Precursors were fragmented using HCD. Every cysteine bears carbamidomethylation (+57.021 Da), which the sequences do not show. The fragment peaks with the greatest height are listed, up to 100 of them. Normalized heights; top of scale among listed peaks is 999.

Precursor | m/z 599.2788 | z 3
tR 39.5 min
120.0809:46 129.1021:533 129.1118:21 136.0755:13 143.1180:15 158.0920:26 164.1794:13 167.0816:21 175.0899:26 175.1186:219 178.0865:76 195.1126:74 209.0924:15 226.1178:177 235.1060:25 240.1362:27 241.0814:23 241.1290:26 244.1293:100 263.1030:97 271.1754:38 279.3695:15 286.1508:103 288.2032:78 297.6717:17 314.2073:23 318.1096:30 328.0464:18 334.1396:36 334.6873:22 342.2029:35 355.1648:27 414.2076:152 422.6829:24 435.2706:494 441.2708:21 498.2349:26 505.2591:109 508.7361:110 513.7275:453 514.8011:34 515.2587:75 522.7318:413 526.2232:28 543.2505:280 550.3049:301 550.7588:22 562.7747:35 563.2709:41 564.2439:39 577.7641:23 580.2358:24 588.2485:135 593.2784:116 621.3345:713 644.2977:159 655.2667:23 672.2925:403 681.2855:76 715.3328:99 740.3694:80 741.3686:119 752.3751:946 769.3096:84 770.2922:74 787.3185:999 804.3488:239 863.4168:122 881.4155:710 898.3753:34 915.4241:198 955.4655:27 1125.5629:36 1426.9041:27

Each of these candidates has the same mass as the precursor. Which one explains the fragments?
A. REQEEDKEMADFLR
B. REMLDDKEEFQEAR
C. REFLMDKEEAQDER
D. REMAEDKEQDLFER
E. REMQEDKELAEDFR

REQEEDKEMADFLR, candidate A. Matching the b and y ions to the spectrum gives 17 for A, 2 for B, 2 for C, 3 for D and 2 for E.

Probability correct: 0.99
Fragment annotation: 175.1186 -> y1; 288.2032 -> y2; 435.2706 -> y3; 621.3345 -> y5; 752.3751 -> y6; 881.4155 -> y7; 505.2591 -> y8++; 562.7747 -> y9++; 286.1508 -> b2; 414.2076 -> b3; 543.2505 -> b4; 672.2925 -> b5; 787.3185 -> b6; 915.4241 -> b7; 522.7318 -> b8++; 588.2485 -> b9++; 681.2855 -> b11++; 158.0920 -> y1-NH3; 271.1754 -> y2-NH3; 526.2232 -> b4-NH3; 655.2667 -> b5-NH3; 769.3096 -> b6-H2O; 770.2922 -> b6-NH3; 513.7275 -> b8-H2O++; 129.1118 -> a1; 515.2587 -> a4; 644.2977 -> a5; 593.2784 -> parent-H2O+++; 235.1060 -> internal DF-CO; 244.1293 -> internal DK; 263.1030 -> internal DF; 318.1096 -> internal MAD; 334.1396 -> internal ADF; 120.0809 -> imm(F); 563.2709 -> y9++ isotope